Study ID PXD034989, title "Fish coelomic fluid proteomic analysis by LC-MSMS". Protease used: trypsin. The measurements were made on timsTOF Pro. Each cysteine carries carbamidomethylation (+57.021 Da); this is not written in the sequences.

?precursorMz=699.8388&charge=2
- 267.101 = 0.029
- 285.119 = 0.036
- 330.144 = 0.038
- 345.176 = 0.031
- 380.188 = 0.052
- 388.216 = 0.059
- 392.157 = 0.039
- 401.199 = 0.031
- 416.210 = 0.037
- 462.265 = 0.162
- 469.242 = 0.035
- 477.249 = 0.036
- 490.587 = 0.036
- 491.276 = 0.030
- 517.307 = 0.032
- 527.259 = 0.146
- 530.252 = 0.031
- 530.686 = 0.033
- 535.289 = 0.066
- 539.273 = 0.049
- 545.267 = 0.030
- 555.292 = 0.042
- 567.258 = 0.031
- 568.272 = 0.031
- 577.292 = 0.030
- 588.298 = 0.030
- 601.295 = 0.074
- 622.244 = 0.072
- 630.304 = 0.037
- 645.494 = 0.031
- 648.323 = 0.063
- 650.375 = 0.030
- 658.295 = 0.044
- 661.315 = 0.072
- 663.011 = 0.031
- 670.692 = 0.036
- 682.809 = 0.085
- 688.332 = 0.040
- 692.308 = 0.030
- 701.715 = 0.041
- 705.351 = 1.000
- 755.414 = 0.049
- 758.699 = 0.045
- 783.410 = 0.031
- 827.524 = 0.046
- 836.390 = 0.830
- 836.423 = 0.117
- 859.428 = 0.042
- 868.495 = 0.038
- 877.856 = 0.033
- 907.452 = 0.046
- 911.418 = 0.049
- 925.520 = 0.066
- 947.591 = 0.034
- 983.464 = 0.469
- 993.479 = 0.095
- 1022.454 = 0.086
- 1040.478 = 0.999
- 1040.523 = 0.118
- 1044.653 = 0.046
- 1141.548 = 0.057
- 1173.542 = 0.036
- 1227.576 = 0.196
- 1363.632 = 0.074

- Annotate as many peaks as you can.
  462.265: y(4); 577.292: y(5) +D; 648.323: y(6) +A; 705.351: y(7) +G; 836.390: y(8) +M; 983.464: y(9) +F; 1040.478: y(10) +G; 416.210: b(5); 545.267: b(6)-H2O; 388.216: a(5)

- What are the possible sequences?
  SASLGFMGADSSLR (confidence 99%)

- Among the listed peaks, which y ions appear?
  y4, y5, y6, y7, y8, y9 and y10.

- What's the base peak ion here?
  The signal at m/z 705.351 corresponds to y(7), namely the last 7 residues (GADSSLR), charge 1+.